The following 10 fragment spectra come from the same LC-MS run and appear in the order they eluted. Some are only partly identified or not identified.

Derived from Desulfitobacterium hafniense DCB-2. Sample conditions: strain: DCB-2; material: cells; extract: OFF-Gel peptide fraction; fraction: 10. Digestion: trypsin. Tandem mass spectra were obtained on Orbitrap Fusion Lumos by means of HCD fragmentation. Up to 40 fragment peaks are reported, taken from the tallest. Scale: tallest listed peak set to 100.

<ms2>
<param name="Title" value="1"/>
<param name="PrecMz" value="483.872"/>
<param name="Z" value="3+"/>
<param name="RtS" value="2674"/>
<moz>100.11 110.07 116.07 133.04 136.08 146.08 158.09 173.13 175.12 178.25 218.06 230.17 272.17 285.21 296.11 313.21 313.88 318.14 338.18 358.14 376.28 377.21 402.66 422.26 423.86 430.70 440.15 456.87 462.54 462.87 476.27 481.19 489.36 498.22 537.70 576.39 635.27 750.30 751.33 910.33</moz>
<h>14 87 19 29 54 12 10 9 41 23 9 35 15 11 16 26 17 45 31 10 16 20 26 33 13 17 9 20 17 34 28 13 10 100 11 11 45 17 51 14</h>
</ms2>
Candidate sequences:
- (tmt)-M(ox)YC(cam)DHC(cam)YR | 99%
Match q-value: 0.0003
Interpreted peaks:
imm(H): 110.07
imm(C(cam)): 133.04
imm(Y): 136.08
y1-NH3+: 158.09
y1+: 175.12
intact tag: 230.17
y4++: 318.14
y2+: 338.18
b1+: 377.21
parent-CH4SO+++: 462.54
b2-CH4SO+: 476.27
y3-NH3+: 481.19
y3+: 498.22
y4+: 635.27
y5+: 750.30
b4-CH4SO+: 751.33
y6+: 910.33

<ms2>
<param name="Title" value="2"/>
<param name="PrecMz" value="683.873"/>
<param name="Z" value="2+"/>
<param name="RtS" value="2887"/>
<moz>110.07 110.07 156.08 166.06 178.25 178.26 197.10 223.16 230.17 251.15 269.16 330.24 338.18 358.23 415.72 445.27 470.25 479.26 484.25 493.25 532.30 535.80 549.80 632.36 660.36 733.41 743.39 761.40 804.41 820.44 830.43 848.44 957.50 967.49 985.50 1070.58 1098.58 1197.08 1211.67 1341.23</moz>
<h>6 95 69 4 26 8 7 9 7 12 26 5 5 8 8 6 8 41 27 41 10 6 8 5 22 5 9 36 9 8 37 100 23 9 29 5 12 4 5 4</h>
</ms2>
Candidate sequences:
- (tmt)-QSSQTSHLIH | 99%
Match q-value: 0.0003
Interpreted peaks:
imm(H): 110.07
y1+: 156.08
intact tag: 230.17
y2-H2O+: 251.15
y2+: 269.16
a1+: 330.24
int SHL: 338.18
b1+: 358.23
b2+: 445.27
b7-H2O++: 484.25
b7++: 493.25
b3+: 532.30
b8++: 549.80
a4+: 632.36
b4+: 660.36
a5+: 733.41
b5-H2O+: 743.39
b5+: 761.40
a6+: 820.44
b6-H2O+: 830.43
b6+: 848.44
a7+: 957.50
b7-H2O+: 967.49
b7+: 985.50
a8+: 1070.58
b8+: 1098.58
b9+: 1211.67

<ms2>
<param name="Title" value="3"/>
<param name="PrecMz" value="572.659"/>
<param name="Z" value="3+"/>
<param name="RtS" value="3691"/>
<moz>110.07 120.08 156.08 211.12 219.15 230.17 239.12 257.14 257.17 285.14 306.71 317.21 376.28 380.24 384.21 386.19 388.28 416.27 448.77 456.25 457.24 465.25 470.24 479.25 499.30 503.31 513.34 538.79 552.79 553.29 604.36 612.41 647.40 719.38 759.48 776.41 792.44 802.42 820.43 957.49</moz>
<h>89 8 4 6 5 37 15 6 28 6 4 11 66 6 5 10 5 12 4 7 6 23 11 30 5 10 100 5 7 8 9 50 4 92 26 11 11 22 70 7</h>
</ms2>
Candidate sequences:
- (tmt)-SVSTDTHFVHK(tmt) | 99%
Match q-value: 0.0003
Interpreted peaks:
imm(H): 110.07
imm(F): 120.08
int TH-CO: 211.12
intact tag: 230.17
int TH: 239.12
int HF-CO: 257.14
y2++: 257.17
int HF: 285.14
y3++: 306.71
b1+: 317.21
y1+: 376.28
y4++: 380.24
int HFV: 384.21
int THF: 386.19
a2+: 388.28
b2+: 416.27
y5++: 448.77
b7-H2O++: 470.24
b7++: 479.25
y6++: 499.30
b3+: 503.31
y2+: 513.34
b8++: 552.79
b8++ M+1: 553.29
b4+: 604.36
y3+: 612.41
b5+: 719.38
y4+: 759.48
a6+: 792.44
b6-H2O+: 802.42
b6+: 820.43
b7+: 957.49

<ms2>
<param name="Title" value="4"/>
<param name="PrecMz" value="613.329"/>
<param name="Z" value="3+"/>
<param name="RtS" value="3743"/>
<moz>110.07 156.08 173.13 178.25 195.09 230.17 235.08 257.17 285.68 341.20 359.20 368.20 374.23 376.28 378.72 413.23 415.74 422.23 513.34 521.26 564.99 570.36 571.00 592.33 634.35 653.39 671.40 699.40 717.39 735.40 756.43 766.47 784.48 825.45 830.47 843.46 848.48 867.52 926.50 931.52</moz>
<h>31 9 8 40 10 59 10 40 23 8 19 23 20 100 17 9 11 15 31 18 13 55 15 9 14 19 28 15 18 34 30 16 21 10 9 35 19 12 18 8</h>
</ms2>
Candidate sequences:
- (tmt)-QM(diox)LTLM(ox)SGEGHK(tmt) | 90%
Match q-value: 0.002
Interpreted peaks:
imm(H): 110.07
int GH: 195.09
intact tag: 230.17
int M(ox)S: 235.08
y2++: 257.17
y3++: 285.68
y4-H2O++: 341.20
y1+: 376.28
y5++: 378.72
y6-H2O++: 413.23
y6++: 422.23
y2+: 513.34
b2+: 521.26
y3+: 570.36
b3+: 634.35
y4+: 699.40
b4-H2O+: 717.39
b4+: 735.40
y5+: 756.43
y6-H2O+: 825.45
b5-H2O+: 830.47
y6+: 843.46
b5+: 848.48
y7-CH4SO+: 926.50
b6-CH4SO+: 931.52

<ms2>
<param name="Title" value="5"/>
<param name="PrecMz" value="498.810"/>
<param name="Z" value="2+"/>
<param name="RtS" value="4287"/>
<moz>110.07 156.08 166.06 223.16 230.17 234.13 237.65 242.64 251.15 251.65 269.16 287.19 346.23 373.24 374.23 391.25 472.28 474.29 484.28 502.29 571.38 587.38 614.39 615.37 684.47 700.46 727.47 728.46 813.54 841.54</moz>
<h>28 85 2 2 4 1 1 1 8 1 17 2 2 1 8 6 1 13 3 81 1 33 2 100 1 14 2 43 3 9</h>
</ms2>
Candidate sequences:
- (tmt)-GSQLILH | 99%
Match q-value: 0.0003
Interpreted peaks:
imm(H): 110.07
y1+: 156.08
intact tag: 230.17
y2-H2O+: 251.15
y2+: 269.16
b1+: 287.19
a2+: 346.23
b2+: 374.23
a3+: 474.29
b3-H2O+: 484.28
b3+: 502.29
a4+: 587.38
b4+: 615.37
a5+: 700.46
b5+: 728.46
a6+: 813.54
b6+: 841.54

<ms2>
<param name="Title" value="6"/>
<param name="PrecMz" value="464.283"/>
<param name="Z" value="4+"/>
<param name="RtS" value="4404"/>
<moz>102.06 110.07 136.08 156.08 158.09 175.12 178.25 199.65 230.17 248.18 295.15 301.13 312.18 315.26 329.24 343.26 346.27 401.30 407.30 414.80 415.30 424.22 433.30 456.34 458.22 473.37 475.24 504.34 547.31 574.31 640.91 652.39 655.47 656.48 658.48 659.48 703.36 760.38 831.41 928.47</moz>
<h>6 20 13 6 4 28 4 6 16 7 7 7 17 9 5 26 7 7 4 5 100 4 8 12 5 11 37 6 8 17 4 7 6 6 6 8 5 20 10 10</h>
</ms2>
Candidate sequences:
- (tmt)-IIK(tmt)P(ox)PAGEVYHR | 70%
- another sequence or form | 30%
Interpreted peaks:
imm(E): 102.06
imm(H): 110.07
imm(Y): 136.08
y1-NH3+: 158.09
y1+: 175.12
intact tag: 230.17
y2-NH3+: 295.15
int YH: 301.13
y2+: 312.18
a1+: 315.26
b1+: 343.26
b3++: 407.30
b2+: 456.34
y3-NH3+: 458.22
y3+: 475.24
y4+: 574.31
b8++: 640.91
y5+: 703.36
y6+: 760.38
y7+: 831.41
y8+: 928.47

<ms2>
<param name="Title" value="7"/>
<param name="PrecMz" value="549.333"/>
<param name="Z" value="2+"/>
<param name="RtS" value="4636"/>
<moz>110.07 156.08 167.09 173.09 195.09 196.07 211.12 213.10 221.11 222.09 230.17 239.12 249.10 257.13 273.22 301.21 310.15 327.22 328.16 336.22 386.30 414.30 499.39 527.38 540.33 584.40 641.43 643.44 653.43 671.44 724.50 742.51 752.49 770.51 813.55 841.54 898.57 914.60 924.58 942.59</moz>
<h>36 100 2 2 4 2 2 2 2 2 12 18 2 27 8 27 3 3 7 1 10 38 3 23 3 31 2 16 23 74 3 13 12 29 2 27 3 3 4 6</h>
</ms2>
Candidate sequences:
- (tmt)-AILGSVATH | 99%
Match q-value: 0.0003
Interpreted peaks:
imm(H): 110.07
y1+: 156.08
int AT: 173.09
intact tag: 230.17
y2-H2O+: 239.12
y2+: 257.13
a1+: 273.22
b1+: 301.21
y3-H2O+: 310.15
y3+: 328.16
a2+: 386.30
b2+: 414.30
a3+: 499.39
b3+: 527.38
parent-H2O++: 540.33
b4+: 584.40
a5+: 643.44
b5-H2O+: 653.43
b5+: 671.44
a6+: 742.51
b6-H2O+: 752.49
b6+: 770.51
a7+: 813.55
b7+: 841.54
a8+: 914.60
b8-H2O+: 924.58
b8+: 942.59

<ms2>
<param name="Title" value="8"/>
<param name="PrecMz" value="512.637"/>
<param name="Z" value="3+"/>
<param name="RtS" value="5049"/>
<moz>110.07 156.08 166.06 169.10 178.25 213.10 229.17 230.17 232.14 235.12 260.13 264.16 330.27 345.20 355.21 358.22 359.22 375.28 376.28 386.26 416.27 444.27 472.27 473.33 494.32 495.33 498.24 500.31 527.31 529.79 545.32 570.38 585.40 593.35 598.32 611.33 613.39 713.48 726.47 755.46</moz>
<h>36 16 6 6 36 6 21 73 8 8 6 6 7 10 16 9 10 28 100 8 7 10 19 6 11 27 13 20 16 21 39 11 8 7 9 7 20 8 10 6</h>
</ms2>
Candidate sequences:
- (tmt)-VNGLLAQIHEGR | 80%
- another sequence or form | 20%
Interpreted peaks:
imm(H): 110.07
intact tag: 230.17
y2+: 232.14
y4+: 498.24
b3+: 500.31
a4+: 585.40
y5+: 611.33
b4+: 613.39
b5+: 726.47

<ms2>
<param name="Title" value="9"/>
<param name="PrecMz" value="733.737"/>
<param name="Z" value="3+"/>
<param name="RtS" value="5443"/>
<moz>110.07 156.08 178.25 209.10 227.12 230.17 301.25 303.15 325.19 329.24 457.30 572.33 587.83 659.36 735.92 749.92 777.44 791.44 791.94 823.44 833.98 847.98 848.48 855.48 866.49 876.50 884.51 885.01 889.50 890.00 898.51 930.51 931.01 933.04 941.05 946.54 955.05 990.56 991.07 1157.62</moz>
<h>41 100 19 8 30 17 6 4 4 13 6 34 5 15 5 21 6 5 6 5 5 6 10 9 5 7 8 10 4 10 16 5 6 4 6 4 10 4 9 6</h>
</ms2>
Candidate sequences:
- (tmt)-VQDSPVYRPLNM(ox)LTLAH | 99%
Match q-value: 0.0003
Interpreted peaks:
imm(H): 110.07
y1+: 156.08
y2-H2O+: 209.10
y2+: 227.12
intact tag: 230.17
a1+: 301.25
int PLN: 325.19
b1+: 329.24
b2+: 457.30
b3+: 572.33
b8++: 587.83
b4+: 659.36
b11++: 749.92
b12++: 823.44
b6+: 855.48
b14++: 930.51
b14++ M+1: 931.01
b8-NH3+: 1157.62

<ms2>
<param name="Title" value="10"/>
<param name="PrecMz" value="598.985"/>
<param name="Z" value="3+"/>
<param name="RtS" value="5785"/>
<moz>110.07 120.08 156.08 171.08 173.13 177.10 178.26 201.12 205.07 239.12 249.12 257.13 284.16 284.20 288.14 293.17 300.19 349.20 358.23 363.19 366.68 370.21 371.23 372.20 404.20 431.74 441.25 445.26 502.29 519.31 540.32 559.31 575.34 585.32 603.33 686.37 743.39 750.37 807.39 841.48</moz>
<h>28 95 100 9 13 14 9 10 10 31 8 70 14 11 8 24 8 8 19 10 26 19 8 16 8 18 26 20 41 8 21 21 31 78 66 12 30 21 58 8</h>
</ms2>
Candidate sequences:
- (tmt)-GASGTM(ox)GFTSIVALTH | 99%
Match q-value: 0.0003
Interpreted peaks:
imm(H): 110.07
imm(F): 120.08
y1+: 156.08
int SI-CO: 173.13
int SI: 201.12
int M(ox)G: 205.07
y2-H2O+: 239.12
int FT: 249.12
y2+: 257.13
int IVA: 284.20
int SIV: 300.19
b2+: 358.23
y3+: 370.21
int SIVA: 371.23
y4+: 441.25
b3+: 445.26
b4+: 502.29
y5+: 540.32
a5+: 575.34
b5-H2O+: 585.32
b5+: 603.33
b6-CH4SO+: 686.37
b7-CH4SO+: 743.39
b6+: 750.37
b7+: 807.39
y8+: 841.48